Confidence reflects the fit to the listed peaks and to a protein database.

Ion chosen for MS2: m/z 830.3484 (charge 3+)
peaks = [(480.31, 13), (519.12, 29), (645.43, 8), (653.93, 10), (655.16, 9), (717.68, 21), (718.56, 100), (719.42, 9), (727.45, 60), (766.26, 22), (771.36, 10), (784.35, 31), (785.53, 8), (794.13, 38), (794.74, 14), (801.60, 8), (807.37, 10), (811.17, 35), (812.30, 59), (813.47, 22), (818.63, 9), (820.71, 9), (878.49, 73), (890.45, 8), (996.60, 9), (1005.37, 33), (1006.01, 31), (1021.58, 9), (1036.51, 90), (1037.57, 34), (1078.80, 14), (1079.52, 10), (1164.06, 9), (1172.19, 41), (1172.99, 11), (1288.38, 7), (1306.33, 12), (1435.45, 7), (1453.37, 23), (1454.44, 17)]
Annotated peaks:
480.31  y3
653.93  b12++
718.56  b13-H2O++
727.45  b13++
766.26  y13++
996.60  b19-H2O++
1005.37  b19++
1036.51  y9
1037.57  y9 iso1
1078.80  b20++
1172.19  b21++
1288.38  b12-H2O
1306.33  b12
1435.45  b13-H2O
1453.37  b13
1454.44  b13 iso1
Sequences that fit:
1) SM[Oxidation]SSM[Oxidation]VSDTSC[Carbamidomethyl]TFPSSDGIFWK [60%]
Precursor neutral mass: 2488.023 Da

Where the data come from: The peptides come from proteins digested with trypsin. The peptide ions were fragmented by CID; the mass spectrometer was LTQ Orbitrap. Expect fragment mass errors of up to 0.5 m/z.